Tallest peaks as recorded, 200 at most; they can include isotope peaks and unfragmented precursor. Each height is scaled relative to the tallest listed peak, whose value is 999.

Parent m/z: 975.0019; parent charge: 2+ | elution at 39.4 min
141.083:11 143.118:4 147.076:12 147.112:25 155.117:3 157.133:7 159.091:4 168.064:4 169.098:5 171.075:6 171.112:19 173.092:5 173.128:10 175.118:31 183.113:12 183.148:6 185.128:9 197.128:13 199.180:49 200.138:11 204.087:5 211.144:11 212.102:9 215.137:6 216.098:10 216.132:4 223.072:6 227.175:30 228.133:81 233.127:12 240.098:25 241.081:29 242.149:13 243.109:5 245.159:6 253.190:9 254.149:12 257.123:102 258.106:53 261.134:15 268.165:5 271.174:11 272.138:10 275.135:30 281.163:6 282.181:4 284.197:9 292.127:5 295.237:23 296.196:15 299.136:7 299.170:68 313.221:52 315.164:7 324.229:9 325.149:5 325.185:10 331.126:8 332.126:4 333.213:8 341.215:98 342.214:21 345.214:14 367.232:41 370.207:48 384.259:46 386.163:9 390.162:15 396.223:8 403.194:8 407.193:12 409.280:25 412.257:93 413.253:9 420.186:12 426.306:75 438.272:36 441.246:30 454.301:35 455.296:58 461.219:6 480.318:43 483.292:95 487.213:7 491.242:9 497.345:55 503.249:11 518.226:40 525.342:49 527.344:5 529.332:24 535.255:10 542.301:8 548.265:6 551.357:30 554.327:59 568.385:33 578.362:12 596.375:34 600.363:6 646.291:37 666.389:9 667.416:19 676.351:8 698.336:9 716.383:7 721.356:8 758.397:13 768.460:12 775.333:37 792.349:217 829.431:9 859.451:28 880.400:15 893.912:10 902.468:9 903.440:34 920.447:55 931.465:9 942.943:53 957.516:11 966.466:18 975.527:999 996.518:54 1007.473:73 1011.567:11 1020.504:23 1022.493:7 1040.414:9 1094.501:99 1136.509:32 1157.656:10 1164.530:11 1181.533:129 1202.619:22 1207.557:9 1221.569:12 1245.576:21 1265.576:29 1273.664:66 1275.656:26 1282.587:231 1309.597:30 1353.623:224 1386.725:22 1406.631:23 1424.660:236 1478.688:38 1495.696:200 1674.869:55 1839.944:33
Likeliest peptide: LLGGLAAATSSSKPEYQQQ - 0.99
PTMs: none | Chemical formula: C84H137N23O30 | Theoretical neutral mass: 1947.9902 Da | Mass error: -0.5 ppm | Matched intensity: 49% | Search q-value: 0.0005 | Specificity: one end was not made by the enzyme
Matched peaks: y13 (1424.660) | y11 (1282.587) | y12 (1353.623) | y6 (792.349) | y14 (1495.696) | y10 (1181.533) | y2-H2O (257.123) | y9 (1094.501) | b4 (341.215) | internal-LGG (228.133) | a5 (426.306) | y8 (1007.473) | internal-GGLA (299.170) | b17 (1674.869) | a6 (497.345) | y7 (920.447) | y2-NH3 (258.106) | a4 (313.221) | a2 (199.180) | b6 (525.342) | internal-PEYQ (518.226) | y14-NH3 (1478.688) | y6-NH3 (775.333) | b5 (454.301) | b7 (596.375) | y2 (275.135) | b2 (227.175) | y11-NH3 (1265.576) | y13-H2O (1406.631) | b4 iso1 (342.214) | b8 (667.416) | internal-LG (171.112) | internal-PEY (390.162) | internal-GLA (242.149) | b9 (768.460) | y1 (147.076) | internal-YQQ (420.186) | b7-H2O (578.362) | y10-NH3 (1164.530) | b13 (1157.656) | b17-NH3 2+ (829.431) | b3 (284.197) | y3-NH3 (386.163) | internal-LA (185.128) | y3 (403.194) | internal-AAAT (315.164) | internal-LA-CO (157.133) | internal-YQ (292.127) | internal-AT (173.092) | internal-LG-CO (143.118) | internal-SK (216.132)

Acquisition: Derived from Arabidopsis thaliana. Digestion: trypsin.